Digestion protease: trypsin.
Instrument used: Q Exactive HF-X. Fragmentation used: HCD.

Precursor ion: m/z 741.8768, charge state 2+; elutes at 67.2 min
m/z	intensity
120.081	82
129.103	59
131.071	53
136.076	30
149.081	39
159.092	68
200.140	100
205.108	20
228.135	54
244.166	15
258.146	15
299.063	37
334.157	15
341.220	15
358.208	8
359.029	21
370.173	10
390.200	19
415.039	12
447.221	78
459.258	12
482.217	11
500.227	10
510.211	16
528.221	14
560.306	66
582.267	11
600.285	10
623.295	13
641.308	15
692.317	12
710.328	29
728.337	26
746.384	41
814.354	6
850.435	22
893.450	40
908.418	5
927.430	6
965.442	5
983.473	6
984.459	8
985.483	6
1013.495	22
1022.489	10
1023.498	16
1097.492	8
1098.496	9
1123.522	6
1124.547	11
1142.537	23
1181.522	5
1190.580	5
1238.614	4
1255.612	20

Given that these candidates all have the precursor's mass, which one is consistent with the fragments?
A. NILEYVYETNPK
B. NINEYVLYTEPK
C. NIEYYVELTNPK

A, namely NILEYVYETNPK. Matched fragment ions of the b and y series: 9 for A, 3 for B and 5 for C.

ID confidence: confident, 99%
Annotation: y2 at 244.166, y3 at 358.208, y4 at 459.258, y7 at 850.435, y8 at 1013.495, y9 at 1142.537, y10 at 1255.612, b2 at 228.135, b3 at 341.220, y1-H2O at 129.103, y10-NH3 at 1238.614, a2 at 200.140, Imm-Y at 136.076